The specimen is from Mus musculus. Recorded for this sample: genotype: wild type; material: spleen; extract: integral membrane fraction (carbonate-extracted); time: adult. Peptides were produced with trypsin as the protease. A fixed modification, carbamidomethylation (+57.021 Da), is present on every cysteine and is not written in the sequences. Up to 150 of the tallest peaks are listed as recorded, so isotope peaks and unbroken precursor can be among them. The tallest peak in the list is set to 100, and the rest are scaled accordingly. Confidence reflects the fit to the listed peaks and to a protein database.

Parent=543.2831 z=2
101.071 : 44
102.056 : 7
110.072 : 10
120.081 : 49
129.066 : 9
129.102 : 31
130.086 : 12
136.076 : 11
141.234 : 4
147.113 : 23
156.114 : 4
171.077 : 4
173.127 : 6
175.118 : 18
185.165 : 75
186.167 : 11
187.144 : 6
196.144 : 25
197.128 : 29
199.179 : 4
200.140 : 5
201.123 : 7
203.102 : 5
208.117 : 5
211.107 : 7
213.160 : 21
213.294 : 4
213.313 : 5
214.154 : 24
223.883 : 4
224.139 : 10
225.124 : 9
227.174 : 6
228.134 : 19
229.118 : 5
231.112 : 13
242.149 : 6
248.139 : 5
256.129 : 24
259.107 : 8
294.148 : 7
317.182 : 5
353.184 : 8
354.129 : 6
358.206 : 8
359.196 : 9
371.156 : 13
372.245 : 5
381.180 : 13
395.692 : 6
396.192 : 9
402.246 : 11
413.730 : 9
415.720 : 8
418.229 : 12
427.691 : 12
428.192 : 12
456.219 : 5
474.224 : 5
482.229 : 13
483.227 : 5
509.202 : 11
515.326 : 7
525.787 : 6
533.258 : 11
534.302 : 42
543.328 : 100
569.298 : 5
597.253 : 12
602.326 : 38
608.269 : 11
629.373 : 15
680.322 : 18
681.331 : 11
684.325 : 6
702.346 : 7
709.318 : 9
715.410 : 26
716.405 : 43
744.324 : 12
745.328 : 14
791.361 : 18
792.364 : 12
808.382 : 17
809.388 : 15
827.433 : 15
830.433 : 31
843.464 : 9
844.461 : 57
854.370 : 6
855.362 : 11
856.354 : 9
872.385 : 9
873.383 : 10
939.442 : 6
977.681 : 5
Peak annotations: 602.33 -> y5, 129.10 -> y1-H2O, 830.43 -> y7, 715.41 -> y6, 256.13 -> b2, 147.11 -> y1, 228.13 -> a2, 371.16 -> b3, 130.09 -> y1-NH3, 359.20 -> y3, 358.21 -> y6++, 415.72 -> y7++, 939.44 -> b8, 354.13 -> b3-NH3
Top hit: [Formyl]-NLDISRPDK
Probability: 80%
Neutral mass: 1084.552 Da